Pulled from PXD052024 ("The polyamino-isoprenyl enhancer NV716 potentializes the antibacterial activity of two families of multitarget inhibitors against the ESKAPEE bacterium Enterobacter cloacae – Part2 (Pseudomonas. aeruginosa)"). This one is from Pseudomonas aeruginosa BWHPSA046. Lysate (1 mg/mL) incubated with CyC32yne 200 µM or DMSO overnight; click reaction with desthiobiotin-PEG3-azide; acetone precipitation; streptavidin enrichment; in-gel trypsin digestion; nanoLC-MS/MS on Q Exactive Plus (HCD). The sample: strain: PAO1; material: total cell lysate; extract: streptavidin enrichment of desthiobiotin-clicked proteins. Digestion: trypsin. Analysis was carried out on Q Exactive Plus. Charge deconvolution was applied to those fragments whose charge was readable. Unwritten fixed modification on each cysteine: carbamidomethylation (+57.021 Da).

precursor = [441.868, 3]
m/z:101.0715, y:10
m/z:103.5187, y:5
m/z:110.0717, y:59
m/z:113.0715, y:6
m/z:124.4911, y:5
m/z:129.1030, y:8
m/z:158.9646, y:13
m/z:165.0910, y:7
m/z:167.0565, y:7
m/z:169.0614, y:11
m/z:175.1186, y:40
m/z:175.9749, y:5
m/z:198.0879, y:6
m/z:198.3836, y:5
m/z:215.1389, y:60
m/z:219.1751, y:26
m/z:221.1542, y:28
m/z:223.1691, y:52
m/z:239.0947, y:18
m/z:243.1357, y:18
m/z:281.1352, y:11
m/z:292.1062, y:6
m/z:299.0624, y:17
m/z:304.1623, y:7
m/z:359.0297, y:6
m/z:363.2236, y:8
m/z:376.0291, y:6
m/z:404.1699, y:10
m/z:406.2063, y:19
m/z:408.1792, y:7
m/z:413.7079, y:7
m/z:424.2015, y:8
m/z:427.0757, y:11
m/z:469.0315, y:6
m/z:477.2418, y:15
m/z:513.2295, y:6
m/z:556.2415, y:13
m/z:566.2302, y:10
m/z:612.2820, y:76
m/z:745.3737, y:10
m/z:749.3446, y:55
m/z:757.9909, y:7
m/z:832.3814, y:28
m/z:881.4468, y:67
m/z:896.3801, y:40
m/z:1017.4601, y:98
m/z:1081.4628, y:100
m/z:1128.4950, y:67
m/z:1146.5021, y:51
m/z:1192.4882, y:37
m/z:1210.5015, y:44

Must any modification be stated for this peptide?
Yes (oxidation on M5).

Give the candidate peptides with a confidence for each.
1) IEGQM[Oxidation]HGGGHER | firm, 99%

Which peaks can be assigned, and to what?
101.0715 = Q immonium, 110.0717 = H immonium, 175.1186 = y1, 215.1389 = a2, 243.1357 = b2, 304.1623 = y2, 404.1699 = y11 3+, 566.2302 = b11-H2O 2+, 612.2820 = y6, 749.3446 = y7, 832.3814 = y8-CH4SO, 896.3801 = y8, 1017.4601 = y10-CH4SO, 1081.4628 = y10, 1146.5021 = y11-CH4SO, 1192.4882 = y11-H2O, 1210.5015 = y11